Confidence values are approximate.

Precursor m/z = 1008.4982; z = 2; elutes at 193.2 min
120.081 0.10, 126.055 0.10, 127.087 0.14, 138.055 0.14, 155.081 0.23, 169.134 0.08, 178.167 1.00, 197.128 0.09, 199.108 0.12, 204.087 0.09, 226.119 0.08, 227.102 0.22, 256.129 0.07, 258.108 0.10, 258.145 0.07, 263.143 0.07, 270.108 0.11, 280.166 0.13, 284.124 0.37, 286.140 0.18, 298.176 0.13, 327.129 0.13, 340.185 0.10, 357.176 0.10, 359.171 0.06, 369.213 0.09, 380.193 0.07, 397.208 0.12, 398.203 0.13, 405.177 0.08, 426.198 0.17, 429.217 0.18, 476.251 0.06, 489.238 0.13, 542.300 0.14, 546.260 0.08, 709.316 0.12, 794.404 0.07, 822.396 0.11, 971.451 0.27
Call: VEGAFPVTMLPGDGVGPELM
Conf.: 90%
Calculated monoisotopic mass: 2014.9744 Da
Share of listed intensity explained: 17%
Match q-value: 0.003
Neutral mass: 2014.982 Da
Stretches of unproven order: V1-G3, F5-L10, P11-V15, P17-E18, L19-M20
Fragment annotation: y2 = 263.143, y4 = 489.238, y5 = 546.260, y10 = 971.451, b3 = 286.140, b4 = 357.176, a3 = 258.145, immonium F = 120.081

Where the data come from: Proteins reduced (DTT), alkylated (iodoacetamide), trypsin digested twice, desalted on C18/HLB; intact glycopeptides enriched by Oasis MAX and/or ZIC-HILIC in different orders; some treated with exoglycosidases; LC-MS/MS on Orbitrap Fusion Lumos with stepped collision energy. The sample: organism: Mus musculus; material: brain; treatment: untreated; extract: C18 desalting, MAX then HILIC glycopeptide enrichment. The protein sample was treated with trypsin for digestion. The peptide ions were fragmented by HCD; the mass spectrometer was Orbitrap Fusion Lumos.